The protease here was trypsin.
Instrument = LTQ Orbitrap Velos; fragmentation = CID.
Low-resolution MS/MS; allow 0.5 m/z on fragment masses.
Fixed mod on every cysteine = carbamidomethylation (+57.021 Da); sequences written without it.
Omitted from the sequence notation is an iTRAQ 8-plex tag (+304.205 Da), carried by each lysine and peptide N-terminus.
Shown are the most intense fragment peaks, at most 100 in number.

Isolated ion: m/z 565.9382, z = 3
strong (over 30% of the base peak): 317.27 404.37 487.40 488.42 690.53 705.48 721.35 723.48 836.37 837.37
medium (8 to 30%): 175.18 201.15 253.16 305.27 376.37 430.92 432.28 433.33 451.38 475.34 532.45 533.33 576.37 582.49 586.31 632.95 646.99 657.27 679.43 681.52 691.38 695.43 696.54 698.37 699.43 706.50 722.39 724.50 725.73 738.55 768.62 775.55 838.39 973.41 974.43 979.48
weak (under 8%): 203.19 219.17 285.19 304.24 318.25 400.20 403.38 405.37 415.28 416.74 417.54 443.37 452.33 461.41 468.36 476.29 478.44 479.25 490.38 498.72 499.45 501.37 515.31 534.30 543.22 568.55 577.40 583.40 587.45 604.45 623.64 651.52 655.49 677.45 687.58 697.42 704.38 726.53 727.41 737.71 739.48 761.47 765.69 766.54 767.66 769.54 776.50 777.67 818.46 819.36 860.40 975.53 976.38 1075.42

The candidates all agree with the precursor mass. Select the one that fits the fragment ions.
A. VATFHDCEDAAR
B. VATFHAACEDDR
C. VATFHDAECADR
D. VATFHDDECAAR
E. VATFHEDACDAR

(A)
The b and y ions that match come to 21 for A, 17 for B, 15 for C, 18 for D and 13 for E.

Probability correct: 0.99
Peaks accounted for:
175.18,y1
317.27,y3
432.28,y4
721.35,y6
836.37,y7
973.41,y8
487.40,y8^2
646.99,y11^2
404.37,b1
475.34,b2
576.37,b3
723.48,b4
430.92,b5^2
632.95,b8^2
690.53,b9^2
761.47,b11^2
415.28,y4-17
705.48,b4-18
681.52,b9-18^2
376.37,a1
695.43,a4
405.37,b1+i
433.33,y4+i
476.29,b2+i
577.40,b3+i
706.50,b4-18+i
722.39,y6+i
724.50,b4+i
837.37,y7+i
974.43,y8+i